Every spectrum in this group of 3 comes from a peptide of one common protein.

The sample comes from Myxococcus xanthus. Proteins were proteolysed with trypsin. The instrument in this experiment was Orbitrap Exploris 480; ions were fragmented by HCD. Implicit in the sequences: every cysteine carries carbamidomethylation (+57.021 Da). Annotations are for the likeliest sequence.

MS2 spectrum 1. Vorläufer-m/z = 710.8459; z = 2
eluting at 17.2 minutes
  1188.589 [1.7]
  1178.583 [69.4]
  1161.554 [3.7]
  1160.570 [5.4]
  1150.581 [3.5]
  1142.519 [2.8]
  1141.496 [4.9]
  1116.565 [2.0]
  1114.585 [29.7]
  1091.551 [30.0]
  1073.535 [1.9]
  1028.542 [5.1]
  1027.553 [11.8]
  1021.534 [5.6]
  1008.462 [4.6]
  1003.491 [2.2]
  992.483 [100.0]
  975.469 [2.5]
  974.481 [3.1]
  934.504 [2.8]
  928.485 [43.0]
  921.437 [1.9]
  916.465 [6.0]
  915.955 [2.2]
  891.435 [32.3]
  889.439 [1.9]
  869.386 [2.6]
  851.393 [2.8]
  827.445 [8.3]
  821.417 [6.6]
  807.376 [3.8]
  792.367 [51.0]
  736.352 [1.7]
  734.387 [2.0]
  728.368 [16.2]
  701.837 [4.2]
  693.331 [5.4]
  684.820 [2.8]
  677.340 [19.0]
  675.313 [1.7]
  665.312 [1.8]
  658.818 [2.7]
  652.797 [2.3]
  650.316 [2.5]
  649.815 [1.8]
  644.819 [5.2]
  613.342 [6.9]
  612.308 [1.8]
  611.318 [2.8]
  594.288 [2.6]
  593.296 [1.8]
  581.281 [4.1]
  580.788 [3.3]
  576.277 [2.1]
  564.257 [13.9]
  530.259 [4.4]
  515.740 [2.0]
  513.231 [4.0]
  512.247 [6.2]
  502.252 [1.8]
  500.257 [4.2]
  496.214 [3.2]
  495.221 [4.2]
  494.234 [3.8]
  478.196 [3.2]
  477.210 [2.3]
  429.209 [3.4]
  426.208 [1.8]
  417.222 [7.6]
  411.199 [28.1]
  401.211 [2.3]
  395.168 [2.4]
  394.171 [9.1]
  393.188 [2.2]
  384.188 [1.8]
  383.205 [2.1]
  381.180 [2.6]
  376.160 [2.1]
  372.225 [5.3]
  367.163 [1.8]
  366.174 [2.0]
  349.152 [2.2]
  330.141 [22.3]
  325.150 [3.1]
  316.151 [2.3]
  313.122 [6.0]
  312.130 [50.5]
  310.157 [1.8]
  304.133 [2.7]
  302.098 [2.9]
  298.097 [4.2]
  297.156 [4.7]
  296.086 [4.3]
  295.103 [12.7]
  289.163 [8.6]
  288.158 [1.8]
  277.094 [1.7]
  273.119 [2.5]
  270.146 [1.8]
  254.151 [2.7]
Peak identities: 289.163 [y3 +GGR]; 417.222 [y4 +Q]; 564.257 [y5 +M(ox)]; 677.340 [y6 +I]; 792.367 [y7 +D]; 891.435 [y8 +V]; 992.483 [y9 +T]; 1091.551 [y10 +V]; 1178.583 [y11 +S]; 330.141 [b3 +NQS]; 429.209 [b4 +V]; 530.259 [b5 +T]; 500.257 [y5-64]; 613.342 [y6-64]; 728.368 [y7-64]; 928.485 [y9-64]; 974.481 [y9-18]; 1027.553 [y10-64]; 1073.535 [y10-18]; 1114.585 [y11-64]; 1160.570 [y11-18]; 1161.554 [y11-17]; 580.788 [y11-18^2]; 581.281 [y11-17^2]; 644.819 [y12-18^2]; 312.130 [b3-18]; 411.199 [b4-18]; 512.247 [b5-18]; 513.231 [b5-17]; 611.318 [b6-18]; 401.211 [a4]; 701.837 [precursor-18^2]; 270.146 [SVT-18 internal]; 288.158 [SVT internal]; 316.151 [TVD internal]
Best match: NQSVTVDIM(ox)QGGR
Chance of being right: 99%
Probably co-isolated: DADLSNAYFHGGR [z=2] - 302.098 [b3]; 736.352 [y6]; 921.437 [y8]; 1008.462 [y9]

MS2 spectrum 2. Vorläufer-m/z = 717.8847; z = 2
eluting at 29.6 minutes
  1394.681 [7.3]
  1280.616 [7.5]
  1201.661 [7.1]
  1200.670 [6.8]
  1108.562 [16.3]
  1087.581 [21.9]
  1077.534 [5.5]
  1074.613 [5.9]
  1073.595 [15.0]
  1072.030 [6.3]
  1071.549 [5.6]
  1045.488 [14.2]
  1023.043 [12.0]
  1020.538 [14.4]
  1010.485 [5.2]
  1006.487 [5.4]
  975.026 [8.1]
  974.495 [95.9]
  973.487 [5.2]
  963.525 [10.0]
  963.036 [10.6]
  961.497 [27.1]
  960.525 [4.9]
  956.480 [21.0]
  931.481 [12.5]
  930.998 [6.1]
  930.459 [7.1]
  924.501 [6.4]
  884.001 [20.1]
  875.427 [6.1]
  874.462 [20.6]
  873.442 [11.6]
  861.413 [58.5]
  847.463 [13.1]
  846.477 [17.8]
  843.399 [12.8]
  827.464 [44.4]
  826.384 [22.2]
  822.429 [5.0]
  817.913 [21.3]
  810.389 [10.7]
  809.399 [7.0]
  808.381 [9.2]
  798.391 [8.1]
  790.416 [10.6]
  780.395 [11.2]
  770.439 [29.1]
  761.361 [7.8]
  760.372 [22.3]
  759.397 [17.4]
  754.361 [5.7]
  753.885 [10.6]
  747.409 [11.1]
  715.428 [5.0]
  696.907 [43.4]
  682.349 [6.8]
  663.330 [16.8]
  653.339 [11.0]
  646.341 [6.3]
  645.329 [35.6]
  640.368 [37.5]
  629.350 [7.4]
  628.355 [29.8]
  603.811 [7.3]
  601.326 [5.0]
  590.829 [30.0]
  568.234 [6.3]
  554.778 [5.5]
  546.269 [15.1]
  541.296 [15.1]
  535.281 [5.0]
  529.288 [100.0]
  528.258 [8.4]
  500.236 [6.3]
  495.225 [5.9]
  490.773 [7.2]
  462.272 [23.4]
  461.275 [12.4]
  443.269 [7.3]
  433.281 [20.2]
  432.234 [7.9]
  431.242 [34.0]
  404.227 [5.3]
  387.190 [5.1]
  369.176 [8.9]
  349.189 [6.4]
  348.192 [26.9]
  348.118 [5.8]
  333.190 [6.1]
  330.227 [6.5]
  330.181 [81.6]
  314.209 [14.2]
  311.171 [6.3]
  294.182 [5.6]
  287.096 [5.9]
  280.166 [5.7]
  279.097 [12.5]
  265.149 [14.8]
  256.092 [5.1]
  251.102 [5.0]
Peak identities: 294.182 [y2 +FK]; 431.242 [y3 +H]; 546.269 [y4 +D]; 760.372 [y6 +DV]; 861.413 [y7 +T]; 974.495 [y8 +L]; 1087.581 [y9 +I]; 1200.670 [y10 +L]; 348.192 [b3 +FSL]; 461.275 [b4 +I]; 528.258 [y4-18]; 843.399 [y7-18]; 956.480 [y8-18]; 330.181 [b3-18]; 443.269 [b4-18]; 433.281 [a4]; 314.209 [SLI internal]
Best match: FSLILTDVDHFK
Chance of being right: 99%
Probably co-isolated: KGIYPTSVDFNGNMVPAWR [z=3] - 432.234 [y3]; 462.272 [b4]; 529.288 [y4]; 628.355 [y5]; 747.409 [b7]; 759.397 [y6]; 846.477 [b8]; 873.442 [y7]; 930.459 [y8]; 961.497 [b9]

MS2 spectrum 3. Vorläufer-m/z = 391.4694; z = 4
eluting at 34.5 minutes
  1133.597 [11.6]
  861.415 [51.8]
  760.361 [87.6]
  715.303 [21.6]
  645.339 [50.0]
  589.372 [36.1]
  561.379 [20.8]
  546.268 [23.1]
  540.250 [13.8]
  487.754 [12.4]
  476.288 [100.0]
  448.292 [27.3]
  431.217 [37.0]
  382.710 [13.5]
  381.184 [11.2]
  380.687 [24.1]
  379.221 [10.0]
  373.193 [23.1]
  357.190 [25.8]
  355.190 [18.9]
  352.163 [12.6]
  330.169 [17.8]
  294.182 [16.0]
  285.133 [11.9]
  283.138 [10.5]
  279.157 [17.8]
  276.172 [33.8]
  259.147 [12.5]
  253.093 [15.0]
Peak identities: 294.182 [y2 +FK]; 546.268 [y4 +DH]; 645.339 [y5 +V]; 760.361 [y6 +D]; 380.687 [y6^2]; 861.415 [y7 +T]; 487.754 [y8^2 +L]; 276.172 [b2 +KF]; 476.288 [b4 +SL]; 589.372 [b5 +I]; 259.147 [b2-17]; 448.292 [a4]; 561.379 [a5]; 253.093 [DH internal]; 330.169 [LTD internal]; 352.163 [VDH internal]
Best match: KFSLILTDVDHFK
Chance of being right: 99%

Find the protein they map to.
diguanylate cyclase (HNV28_36875, A0A7Y4IR32).

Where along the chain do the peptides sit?
KFSLILTDVDHFK (576-588), FSLILTDVDHFK (577-588), NQSVTVDIMQGGR (701-713).

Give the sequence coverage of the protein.
Coverage = 26/722 residues = 4%.